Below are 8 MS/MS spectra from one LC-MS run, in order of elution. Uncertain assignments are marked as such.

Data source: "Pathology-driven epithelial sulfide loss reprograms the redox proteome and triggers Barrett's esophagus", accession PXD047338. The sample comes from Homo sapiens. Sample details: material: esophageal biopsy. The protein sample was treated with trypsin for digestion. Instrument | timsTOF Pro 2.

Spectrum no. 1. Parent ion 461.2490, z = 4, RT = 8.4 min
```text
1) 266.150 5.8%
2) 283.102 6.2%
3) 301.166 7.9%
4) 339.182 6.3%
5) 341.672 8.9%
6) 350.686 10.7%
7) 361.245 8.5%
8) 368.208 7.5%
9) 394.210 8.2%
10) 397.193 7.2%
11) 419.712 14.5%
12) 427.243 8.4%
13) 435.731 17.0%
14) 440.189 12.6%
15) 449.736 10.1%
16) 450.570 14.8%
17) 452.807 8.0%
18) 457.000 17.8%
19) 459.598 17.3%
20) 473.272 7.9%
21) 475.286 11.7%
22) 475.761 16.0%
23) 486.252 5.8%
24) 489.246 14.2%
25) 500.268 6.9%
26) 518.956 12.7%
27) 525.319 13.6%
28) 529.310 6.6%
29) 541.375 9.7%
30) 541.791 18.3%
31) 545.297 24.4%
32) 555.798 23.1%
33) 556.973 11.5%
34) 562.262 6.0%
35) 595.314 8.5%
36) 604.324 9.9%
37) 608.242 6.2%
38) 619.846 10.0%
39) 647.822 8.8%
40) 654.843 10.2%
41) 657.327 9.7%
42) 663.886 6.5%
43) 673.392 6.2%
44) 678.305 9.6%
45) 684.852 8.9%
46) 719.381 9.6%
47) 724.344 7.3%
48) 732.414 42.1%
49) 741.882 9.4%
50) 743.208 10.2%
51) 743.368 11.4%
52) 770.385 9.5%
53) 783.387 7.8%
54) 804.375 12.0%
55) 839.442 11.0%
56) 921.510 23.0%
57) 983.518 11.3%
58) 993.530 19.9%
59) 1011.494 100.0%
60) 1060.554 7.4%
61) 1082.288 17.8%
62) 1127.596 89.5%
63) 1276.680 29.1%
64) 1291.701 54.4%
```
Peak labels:
y3 361.25
y4 475.29
y5 604.32
y6 732.41
y8^2 473.27
b3 301.17
b9 1011.49
b10^2 555.80
b11^2 619.85
b6-17^2 341.67
b14-17^2 783.39
b15-18^2 839.44
a9 983.52
parent-17^4 457.00
Rank 1: SRGQNRPTNVKENTIK 0.90
Chemical formula: C75H132N28O26
Taxon: Homo sapiens

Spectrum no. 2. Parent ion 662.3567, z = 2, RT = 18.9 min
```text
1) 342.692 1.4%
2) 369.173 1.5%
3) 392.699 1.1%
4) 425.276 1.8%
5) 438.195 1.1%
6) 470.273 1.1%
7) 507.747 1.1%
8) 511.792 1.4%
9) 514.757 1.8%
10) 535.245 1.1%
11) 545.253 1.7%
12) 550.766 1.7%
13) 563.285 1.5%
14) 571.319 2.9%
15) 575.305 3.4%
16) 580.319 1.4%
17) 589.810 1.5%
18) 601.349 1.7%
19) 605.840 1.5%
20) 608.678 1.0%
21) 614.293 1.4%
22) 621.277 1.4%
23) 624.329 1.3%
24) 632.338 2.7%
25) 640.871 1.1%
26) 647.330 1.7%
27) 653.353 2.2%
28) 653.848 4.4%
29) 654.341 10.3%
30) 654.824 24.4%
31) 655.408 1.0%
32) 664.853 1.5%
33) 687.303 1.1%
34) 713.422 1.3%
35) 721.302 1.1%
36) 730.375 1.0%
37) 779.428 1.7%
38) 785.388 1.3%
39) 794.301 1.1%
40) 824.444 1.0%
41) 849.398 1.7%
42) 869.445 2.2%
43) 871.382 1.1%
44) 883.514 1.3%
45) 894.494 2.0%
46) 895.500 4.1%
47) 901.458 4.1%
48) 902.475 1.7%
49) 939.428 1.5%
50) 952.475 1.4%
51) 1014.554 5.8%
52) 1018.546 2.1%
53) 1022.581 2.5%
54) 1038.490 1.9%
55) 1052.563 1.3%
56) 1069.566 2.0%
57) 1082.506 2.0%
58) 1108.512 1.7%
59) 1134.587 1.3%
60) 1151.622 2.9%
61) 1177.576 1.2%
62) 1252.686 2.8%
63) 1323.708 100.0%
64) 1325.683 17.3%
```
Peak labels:
y7 894.49
y8 1022.58
y8^2 511.79
y9 1151.62
y10 1252.69
b5 545.25
b8 901.46
b9 1014.55
y9-17 1134.59
parent-18^2 653.35
parent-17^2 653.85
parent 1323.71
Rank 1: ATEKDKVEIYK 0.90
Chemical formula: C59H98N14O20
Taxon: Homo sapiens

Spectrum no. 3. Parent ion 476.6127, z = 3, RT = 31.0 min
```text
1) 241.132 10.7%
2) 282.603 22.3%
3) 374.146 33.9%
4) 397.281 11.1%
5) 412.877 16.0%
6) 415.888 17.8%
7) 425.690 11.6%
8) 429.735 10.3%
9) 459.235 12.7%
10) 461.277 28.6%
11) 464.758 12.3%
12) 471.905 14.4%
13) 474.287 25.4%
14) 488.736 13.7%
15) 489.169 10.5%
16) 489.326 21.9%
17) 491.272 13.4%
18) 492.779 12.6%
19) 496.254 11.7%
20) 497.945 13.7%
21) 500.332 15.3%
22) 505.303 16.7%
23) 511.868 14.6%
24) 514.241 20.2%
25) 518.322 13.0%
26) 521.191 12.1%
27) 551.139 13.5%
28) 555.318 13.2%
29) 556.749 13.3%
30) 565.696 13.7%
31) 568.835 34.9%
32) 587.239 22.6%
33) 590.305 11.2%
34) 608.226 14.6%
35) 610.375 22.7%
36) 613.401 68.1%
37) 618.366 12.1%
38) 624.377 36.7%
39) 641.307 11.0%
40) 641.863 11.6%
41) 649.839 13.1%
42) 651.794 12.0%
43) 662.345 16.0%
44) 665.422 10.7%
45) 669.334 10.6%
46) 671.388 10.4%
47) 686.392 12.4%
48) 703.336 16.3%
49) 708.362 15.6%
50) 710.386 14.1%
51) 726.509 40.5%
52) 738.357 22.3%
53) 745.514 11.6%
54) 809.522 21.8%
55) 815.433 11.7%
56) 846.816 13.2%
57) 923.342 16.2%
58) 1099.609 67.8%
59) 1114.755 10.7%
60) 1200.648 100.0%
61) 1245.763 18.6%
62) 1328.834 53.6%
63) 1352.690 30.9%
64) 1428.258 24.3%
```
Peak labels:
y5 613.40
y9 1099.61
y10 1200.65
b5 555.32
b7 815.43
b8^2 464.76
y7-64 809.52
y8-18^2 492.78
Rank 1: VKTPEM(ox)IIQKPK 0.90
Chemical formula: C64H114N16O18S
Taxon: Homo sapiens

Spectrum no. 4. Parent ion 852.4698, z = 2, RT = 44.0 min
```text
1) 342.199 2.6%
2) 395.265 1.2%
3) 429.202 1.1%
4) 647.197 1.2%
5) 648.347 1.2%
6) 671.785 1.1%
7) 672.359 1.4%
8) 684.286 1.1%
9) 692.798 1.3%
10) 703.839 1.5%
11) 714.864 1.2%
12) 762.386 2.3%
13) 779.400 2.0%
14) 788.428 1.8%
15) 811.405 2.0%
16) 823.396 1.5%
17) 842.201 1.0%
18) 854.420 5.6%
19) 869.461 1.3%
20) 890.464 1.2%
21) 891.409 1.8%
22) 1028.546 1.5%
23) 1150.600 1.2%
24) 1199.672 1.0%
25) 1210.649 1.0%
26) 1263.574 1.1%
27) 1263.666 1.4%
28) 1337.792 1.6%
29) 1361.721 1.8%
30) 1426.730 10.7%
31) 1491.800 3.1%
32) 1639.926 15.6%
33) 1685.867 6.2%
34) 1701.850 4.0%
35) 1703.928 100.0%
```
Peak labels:
y6 762.39
y7 890.46
y9 1150.60
y10 1263.67
y12 1491.80
b3 342.20
y10-64 1199.67
Rank 1: IVEVLLM(ox)KDRETNK 0.90
Chemical formula: C73H130N20O24S

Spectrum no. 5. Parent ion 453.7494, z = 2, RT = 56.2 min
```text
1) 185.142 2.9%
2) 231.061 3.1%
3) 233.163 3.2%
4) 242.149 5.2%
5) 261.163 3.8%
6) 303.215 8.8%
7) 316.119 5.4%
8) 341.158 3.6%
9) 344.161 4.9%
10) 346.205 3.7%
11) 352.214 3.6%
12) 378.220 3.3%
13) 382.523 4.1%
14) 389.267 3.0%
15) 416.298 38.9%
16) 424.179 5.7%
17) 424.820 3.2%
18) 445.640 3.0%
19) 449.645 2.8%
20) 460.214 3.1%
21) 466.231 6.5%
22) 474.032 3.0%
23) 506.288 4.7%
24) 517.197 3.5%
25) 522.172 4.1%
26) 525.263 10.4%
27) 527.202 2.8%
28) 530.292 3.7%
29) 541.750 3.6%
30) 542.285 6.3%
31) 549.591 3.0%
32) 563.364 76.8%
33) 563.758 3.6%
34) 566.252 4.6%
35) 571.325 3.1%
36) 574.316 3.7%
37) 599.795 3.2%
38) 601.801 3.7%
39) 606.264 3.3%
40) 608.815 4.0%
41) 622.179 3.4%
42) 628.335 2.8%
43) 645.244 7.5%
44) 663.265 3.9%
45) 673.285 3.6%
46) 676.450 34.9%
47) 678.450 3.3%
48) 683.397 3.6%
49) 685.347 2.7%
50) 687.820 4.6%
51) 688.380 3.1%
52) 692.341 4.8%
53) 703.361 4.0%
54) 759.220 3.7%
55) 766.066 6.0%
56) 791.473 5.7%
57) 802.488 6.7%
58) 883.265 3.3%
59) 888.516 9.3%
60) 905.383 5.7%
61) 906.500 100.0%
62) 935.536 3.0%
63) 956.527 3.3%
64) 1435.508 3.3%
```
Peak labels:
y5 563.36
y6 676.45
y7 791.47
b2 231.06
Rank 1: DDLFLGVK 0.85
Chemical formula: C42H67N9O13
Taxon: Homo sapiens

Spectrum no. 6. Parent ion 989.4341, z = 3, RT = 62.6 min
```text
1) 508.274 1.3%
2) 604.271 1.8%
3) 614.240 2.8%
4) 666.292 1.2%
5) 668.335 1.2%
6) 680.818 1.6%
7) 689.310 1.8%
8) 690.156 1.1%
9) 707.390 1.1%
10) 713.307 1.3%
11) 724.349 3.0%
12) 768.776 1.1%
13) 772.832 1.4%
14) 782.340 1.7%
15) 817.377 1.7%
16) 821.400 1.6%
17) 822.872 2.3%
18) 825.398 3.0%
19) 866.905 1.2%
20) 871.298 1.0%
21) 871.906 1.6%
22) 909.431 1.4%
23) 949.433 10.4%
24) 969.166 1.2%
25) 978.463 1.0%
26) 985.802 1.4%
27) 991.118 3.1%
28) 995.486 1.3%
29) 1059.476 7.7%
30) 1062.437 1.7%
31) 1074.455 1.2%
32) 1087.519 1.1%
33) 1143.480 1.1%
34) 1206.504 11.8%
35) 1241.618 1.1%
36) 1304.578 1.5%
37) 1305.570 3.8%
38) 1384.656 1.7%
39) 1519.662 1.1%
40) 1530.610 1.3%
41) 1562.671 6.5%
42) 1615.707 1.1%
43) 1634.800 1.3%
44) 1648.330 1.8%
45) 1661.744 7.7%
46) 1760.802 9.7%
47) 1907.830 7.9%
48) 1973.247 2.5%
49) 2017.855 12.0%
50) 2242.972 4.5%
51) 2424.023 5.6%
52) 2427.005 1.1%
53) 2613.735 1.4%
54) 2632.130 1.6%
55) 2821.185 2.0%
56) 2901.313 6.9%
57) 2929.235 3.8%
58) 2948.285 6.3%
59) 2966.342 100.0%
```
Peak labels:
y4 508.27
y6 724.35
y7 825.40
y9 1059.48
y10 1206.50
y11 1305.57
y13 1519.66
y18 2017.86
y22 2424.02
b10 949.43
b16 1562.67
b17 1661.74
b18 1760.80
b19 1907.83
b22 2242.97
b16-18^2 772.83
b17-17^2 822.87
b18-18^2 871.91
b21-18^2 1062.44
int. PSDQAD 614.24
Rank 1: SKGGNVGYGEPSDQADVVM(ox)SM(ox)TTDDFVK 0.90
Chemical formula: C123H192N32O49S2
Taxon: Homo sapiens

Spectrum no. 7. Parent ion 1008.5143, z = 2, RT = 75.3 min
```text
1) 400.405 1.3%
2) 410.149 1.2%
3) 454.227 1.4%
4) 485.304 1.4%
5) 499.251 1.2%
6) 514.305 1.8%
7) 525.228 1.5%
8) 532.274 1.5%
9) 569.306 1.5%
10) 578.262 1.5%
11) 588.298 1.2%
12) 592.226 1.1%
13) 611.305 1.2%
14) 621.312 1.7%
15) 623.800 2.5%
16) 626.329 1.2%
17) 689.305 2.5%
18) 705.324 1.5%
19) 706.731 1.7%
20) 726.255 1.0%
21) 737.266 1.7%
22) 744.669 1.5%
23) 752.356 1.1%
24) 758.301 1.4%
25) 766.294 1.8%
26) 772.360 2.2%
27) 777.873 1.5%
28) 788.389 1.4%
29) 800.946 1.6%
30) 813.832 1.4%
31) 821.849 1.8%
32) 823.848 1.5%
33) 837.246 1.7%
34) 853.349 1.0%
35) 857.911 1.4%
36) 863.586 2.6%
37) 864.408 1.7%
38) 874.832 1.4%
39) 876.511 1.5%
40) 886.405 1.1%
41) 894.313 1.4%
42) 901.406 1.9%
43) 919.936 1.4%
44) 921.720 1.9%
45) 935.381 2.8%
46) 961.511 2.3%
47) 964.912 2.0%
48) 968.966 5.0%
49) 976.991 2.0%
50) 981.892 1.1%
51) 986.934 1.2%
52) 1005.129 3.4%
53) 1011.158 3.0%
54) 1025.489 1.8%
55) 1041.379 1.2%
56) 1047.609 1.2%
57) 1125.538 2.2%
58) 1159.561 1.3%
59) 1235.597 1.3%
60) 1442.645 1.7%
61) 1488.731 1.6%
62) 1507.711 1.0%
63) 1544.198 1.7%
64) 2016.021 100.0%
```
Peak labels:
y7 772.36
y8 901.41
y14^2 752.36
parent 2016.02
Rank 1: KDGLVSLLTTSEGADEPQR 0.60

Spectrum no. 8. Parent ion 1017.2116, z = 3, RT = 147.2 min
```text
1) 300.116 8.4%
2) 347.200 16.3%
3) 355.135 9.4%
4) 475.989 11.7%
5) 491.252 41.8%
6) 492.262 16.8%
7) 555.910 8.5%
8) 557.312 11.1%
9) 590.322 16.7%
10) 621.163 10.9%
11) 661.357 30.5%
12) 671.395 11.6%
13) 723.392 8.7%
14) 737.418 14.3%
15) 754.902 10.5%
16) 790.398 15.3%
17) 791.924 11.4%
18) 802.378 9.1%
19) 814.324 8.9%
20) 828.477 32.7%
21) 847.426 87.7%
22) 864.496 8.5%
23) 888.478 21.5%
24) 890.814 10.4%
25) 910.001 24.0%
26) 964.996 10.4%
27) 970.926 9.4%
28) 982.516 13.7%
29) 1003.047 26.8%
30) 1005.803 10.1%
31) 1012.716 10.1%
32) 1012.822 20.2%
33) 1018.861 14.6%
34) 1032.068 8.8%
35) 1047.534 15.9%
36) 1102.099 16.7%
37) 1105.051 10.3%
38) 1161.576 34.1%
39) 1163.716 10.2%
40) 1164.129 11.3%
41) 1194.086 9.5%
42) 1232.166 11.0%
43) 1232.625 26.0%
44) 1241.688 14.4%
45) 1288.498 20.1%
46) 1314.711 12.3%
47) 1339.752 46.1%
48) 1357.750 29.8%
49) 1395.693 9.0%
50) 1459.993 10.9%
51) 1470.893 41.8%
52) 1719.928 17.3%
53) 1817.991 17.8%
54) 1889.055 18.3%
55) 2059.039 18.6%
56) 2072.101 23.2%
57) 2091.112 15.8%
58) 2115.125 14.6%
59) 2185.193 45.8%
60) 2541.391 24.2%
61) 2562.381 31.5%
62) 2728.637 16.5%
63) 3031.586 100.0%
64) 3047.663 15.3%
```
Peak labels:
y3 347.20
y5 491.25
y6 590.32
y7 661.36
y8 790.40
y9 847.43
y11 1047.53
y12 1161.58
y13 1232.63
y14 1395.69
b12 1357.75
b16 1817.99
b17 1889.06
b20^2 1102.10
b19-18 2072.10
b20-18 2185.19
b25-18^2 1314.71
Rank 1: GLRPLTEYQVTVIALYANSIGEAVSGTAR 0.90
Chemical formula: C135H221N37O43
Taxon: Homo sapiens